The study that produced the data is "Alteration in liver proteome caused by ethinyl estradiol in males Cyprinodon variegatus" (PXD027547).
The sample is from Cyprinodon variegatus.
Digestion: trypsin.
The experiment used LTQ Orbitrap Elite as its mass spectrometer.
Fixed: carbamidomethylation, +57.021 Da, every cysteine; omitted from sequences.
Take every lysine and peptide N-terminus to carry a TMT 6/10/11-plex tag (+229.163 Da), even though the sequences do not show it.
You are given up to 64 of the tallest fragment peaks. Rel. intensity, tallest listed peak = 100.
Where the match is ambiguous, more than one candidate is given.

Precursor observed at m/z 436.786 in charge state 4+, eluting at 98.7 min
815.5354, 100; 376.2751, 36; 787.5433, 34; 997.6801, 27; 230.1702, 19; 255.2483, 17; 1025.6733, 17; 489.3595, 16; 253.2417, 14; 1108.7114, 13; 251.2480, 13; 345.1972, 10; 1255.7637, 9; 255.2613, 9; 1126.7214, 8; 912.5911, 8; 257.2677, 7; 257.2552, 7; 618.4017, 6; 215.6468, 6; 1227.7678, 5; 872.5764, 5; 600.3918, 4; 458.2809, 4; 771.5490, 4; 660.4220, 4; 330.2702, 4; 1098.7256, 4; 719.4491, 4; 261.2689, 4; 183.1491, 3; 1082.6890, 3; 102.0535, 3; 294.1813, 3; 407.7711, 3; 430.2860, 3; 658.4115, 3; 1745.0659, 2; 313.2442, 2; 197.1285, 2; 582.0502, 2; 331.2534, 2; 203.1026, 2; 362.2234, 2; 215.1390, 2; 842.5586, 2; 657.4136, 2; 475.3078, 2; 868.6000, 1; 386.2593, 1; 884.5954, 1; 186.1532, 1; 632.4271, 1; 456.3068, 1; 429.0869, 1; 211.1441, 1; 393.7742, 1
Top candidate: DIKPITEIK, probability 99%
Modifications: only the fixed ones
Calculated monoisotopic mass: 1743.1115 Da
Intensity explained: 72%
Backbone bonds with an ion: 8 of 8
Protein: Fatty acid-binding protein, liver-type (A0A3Q2GN34)
Taxon: Cyprinodon variegatus
Residues whose order the peaks leave open: none
Assigned peaks: immonium E at 102.05, internal-PI-CO at 183.15, internal-IT-H2O at 197.13, internal-PI at 211.14, internal-IT at 215.14, tag ion at 230.17, b1 at 345.20, y1 at 376.28, a2 at 430.29, b2 at 458.28, y2 at 489.36, y3-H2O at 600.39, y3 at 618.40, y4 at 719.45, a3 at 787.54, b3 at 815.54, a4 at 884.60, b4 at 912.59, a5 at 997.68, b5 at 1025.67, a6 at 1098.73, b6-H2O at 1108.71, b6 at 1126.72, a7 at 1227.77, b7 at 1255.76